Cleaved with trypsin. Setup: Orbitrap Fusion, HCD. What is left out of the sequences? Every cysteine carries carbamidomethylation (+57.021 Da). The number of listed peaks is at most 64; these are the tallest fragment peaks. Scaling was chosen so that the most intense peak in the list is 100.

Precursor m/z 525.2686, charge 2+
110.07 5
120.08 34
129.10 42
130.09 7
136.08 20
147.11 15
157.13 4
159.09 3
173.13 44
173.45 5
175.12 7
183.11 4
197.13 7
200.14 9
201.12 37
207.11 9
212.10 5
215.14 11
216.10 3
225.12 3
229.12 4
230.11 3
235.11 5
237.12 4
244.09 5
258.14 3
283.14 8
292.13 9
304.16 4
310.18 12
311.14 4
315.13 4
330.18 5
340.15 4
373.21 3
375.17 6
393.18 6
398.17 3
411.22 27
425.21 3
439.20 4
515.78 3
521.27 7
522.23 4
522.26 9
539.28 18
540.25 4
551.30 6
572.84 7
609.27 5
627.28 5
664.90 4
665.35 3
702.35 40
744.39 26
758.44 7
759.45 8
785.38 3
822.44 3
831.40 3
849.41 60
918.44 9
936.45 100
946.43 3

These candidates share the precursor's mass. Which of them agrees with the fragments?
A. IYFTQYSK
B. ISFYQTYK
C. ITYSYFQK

Answer B: ISFYQTYK.

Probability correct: 0.99
Peak identities:
147.11 y1
310.18 y2
411.22 y3
539.28 y4
702.35 y5
849.41 y6
425.21 y6++
936.45 y7
201.12 b2
129.10 y1-H2O
130.09 y1-NH3
521.27 y4-H2O
522.26 y4-NH3
831.40 y6-H2O
918.44 y7-H2O
183.11 b2-H2O
330.18 b3-H2O
173.13 a2
207.11 SF-CO internal
212.10 QT-H2O internal
230.11 QT internal
235.11 SF internal
283.14 FY-CO internal
292.13 YQ internal
311.14 FY internal
375.17 YQT-H2O internal
393.18 YQT internal
398.17 SFY internal
439.20 FYQ internal
540.25 FYQT internal
120.08 imm F
136.08 imm Y